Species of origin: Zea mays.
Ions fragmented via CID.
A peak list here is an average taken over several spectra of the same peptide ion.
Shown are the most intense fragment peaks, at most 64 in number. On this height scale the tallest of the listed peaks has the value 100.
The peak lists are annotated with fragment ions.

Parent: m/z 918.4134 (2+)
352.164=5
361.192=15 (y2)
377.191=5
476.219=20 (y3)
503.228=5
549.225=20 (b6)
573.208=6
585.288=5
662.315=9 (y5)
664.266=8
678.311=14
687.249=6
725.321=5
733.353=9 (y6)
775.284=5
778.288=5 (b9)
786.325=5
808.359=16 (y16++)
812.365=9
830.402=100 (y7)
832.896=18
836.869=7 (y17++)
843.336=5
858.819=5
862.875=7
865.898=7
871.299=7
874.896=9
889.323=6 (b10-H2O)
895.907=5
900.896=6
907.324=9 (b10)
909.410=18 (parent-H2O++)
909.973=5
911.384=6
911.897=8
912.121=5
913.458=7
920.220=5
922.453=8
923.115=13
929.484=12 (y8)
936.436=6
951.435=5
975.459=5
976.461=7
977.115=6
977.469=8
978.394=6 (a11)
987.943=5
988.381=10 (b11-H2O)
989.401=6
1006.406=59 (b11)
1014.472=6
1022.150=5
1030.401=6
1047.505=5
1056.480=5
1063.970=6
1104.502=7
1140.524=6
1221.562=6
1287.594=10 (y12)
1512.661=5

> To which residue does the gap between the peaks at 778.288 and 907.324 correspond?
The two peaks differ by 129.036; this matches glutamate (E), residue mass 129.043.

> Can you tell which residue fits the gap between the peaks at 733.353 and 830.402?
They sit 97.049 apart, and that matches proline (P) (residue mass 97.053).

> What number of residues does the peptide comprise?
Residues: 18.

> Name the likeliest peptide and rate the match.
YGGVGDGGDEVPASVDWR
Match confidence: firm

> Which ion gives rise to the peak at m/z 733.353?
That's y6 at m/z 733.353, in other words the last 6 residues (ASVDWR), charge 1+.

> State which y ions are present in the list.
y2, y3, y5, y6, y7, y8, y12, y16 and y17.